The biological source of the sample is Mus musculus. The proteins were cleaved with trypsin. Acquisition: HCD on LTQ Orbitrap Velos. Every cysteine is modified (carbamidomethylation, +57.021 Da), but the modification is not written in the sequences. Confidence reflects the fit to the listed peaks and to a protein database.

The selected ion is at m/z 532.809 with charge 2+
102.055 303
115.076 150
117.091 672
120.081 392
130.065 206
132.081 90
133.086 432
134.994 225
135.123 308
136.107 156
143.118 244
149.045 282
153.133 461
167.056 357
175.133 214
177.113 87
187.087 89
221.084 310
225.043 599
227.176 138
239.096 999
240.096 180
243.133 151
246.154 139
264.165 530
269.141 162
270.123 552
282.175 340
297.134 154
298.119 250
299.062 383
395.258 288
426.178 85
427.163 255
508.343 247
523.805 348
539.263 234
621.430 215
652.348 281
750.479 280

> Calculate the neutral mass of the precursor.
1063.603 Da, found by subtracting 1.00728 from the m/z and multiplying the difference by 2.

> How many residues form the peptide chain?
8 residues.

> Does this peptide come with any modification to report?
Yes, a heavy SILAC label on K8.

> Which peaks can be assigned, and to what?
153.13 y1 +K(+6), 282.18 y2 +E, 395.26 y3 +L, 508.34 y4 +L, 621.43 y5 +L, 750.48 y6 +E, 135.12 y1-H2O, 136.11 y1-NH3, 264.17 y2-H2O, 297.13 b2-H2O, 298.12 b2-NH3, 426.18 b3-H2O, 427.16 b3-NH3, 539.26 b4-H2O, 652.35 b5-H2O, 523.81 precursor-H2O++, 102.06 imm. E

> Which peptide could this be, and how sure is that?
QWELLLEK(+6) (confidence 0.99)

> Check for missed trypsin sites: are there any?
There are none.

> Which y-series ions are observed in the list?
y1, y2, y3, y4, y5 and y6.

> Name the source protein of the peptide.
Spectrin alpha chain, non-erythrocytic 1 (Sptan1, P16546), residues 130 to 137.